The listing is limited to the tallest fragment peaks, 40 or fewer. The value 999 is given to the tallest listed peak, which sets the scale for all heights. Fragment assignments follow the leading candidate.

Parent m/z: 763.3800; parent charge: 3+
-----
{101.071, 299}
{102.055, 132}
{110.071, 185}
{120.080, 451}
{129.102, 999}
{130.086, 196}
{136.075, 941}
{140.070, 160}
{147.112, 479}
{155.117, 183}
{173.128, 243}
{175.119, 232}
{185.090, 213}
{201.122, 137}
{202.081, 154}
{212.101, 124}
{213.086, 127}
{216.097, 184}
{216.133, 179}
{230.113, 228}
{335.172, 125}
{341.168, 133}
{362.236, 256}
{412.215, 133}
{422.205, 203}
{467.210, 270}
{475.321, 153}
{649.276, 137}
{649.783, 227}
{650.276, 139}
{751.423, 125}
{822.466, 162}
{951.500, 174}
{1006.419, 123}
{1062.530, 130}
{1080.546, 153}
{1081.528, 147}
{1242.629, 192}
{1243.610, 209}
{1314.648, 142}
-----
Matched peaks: 129.102: y1-H2O; 136.075: Y immonium; 147.112: y1; 120.080: F immonium; 101.071: a1; 362.236: y3; 173.128: internal TV-CO; 230.113: b2; 130.086: y1-NH3; 1242.629: y10; 216.097: internal SQ; 216.133: internal SK; 951.500: y8; 822.466: y7; 202.081: internal SN; 475.321: y4; 201.122: internal TV; 412.215: b4-H2O; 102.055: E immonium; 1062.530: y9-NH3; 213.086: b2-NH3; 751.423: y6; 212.101: b2-H2O
Proposed peptide: QTTVSNSQQAYQEAFEISKK at M+1
Probability: 0.75
Competing matches: QTTVSNSQQAYQ(+0.98)EAFEISKK, 0.10
The extra dalton could be deamidation or an isotope peak.
Protein: 14-3-3 protein beta/alpha (YWHAB, P31946)
Organism: Homo sapiens

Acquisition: The sample originates from Homo sapiens. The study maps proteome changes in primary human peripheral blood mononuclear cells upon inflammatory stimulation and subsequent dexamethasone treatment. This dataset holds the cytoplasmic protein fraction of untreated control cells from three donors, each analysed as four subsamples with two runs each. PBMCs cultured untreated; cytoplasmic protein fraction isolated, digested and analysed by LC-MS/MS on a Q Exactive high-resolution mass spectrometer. Sample conditions: material: peripheral blood mononuclear cells; treatment: untreated control; extract: cytoplasmic proteins; method: LC-MS/MS, Q Exactive. Enzyme: trypsin. Tandem mass spectra were obtained by HCD.